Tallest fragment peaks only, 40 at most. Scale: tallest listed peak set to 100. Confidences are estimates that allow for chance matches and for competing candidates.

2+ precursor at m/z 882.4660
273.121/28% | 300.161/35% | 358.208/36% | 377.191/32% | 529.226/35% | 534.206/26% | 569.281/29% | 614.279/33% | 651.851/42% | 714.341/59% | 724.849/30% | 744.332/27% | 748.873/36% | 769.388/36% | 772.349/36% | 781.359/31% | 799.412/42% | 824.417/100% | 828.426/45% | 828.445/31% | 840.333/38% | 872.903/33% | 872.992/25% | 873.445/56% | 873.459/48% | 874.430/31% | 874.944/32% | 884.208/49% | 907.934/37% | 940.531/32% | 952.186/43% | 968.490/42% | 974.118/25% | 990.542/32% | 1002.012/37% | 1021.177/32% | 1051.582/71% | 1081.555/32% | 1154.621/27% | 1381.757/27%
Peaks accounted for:
358.208 y3-NH3
714.341 b7
824.417 y8
873.459 p-H2O++
Proposed sequence: GQTGQ[+0.9840]QLLLGAYSALSR 15% or GQTGQQ[+0.9840]LLLGAYSALSR 10% or GQ[+0.9840]TGQQLLLGAYSALSR 10% or another sequence or form 65%
Positional isomers that this scan does not fully resolve.

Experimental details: Digestion was done with trypsin. The spectra were recorded on timsTOF Pro.